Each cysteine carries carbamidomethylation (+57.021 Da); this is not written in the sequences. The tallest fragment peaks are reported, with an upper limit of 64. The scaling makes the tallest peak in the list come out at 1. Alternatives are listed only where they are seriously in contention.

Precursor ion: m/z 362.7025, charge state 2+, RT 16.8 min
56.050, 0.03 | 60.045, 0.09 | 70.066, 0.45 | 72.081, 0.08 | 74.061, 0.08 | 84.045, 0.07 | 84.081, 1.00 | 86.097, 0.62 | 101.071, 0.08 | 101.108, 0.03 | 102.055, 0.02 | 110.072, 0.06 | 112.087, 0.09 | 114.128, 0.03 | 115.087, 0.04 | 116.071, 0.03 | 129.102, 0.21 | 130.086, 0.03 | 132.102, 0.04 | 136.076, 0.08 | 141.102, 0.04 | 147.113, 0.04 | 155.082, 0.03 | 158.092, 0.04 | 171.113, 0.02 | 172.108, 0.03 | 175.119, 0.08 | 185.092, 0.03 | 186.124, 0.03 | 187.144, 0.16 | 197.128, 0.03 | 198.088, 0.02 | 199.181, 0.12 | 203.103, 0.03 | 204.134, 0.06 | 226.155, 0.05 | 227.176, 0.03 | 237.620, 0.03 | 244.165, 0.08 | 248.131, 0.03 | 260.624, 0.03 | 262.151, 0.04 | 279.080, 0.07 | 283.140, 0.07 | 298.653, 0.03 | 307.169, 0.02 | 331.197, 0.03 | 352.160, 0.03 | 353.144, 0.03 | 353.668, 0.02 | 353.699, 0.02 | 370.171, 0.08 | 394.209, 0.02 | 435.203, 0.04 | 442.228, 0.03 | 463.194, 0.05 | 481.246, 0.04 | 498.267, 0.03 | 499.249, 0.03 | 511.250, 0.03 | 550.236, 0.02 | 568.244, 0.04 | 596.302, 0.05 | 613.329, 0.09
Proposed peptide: unassigned
Neutral mass: 723.390 Da

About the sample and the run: Sampled organism(s): Homo sapiens. Sample details: strain: HEK293T; material: cell lysate; genotype: overexpression of Flag-tagged CAD; treatment: HSV-1 infection. The protease used was trypsin. For these measurements the instrument was Q Exactive and fragmentation was done by HCD.